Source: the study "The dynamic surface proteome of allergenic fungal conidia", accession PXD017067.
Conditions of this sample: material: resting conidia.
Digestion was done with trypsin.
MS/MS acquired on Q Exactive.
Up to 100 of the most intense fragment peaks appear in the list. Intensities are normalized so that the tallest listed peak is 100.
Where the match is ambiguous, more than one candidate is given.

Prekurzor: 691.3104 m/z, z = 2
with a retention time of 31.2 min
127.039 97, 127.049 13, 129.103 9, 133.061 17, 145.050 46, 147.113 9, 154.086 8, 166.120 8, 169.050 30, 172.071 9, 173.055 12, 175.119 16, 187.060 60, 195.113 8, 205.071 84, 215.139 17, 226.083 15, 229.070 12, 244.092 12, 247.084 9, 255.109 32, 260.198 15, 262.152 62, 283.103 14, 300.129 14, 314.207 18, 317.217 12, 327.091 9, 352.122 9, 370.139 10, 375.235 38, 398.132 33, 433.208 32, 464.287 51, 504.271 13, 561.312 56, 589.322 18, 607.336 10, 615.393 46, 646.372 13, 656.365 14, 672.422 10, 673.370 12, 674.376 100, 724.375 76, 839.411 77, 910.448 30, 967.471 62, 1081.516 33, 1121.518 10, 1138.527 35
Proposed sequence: GDAGNGADYWISR - confident
Modifications: none
Matched intensity: 41%
Bonds covered: 11 of 12
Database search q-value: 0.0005
From protein: N-acetylglucosaminylphosphatidylinositol deacetylase (AFUA_8G00630, Q4WB08)
Location: 56-68
Peptide ends: one end was not made by the enzyme
Order not shown by the fragments: G1-D2
Peaks accounted for: 173.055 = b2, 175.119 = y1, 226.083 = b3-H2O, 244.092 = b3, 262.152 = y2, 283.103 = b4-H2O, 300.129 = int AGNG, 375.235 = y3, 398.132 = b5-NH3, 561.312 = y4, 724.375 = y5, 839.411 = y6, 910.448 = y7, 967.471 = y8, 1081.516 = y9, 1121.518 = y10-NH3, 1138.527 = y10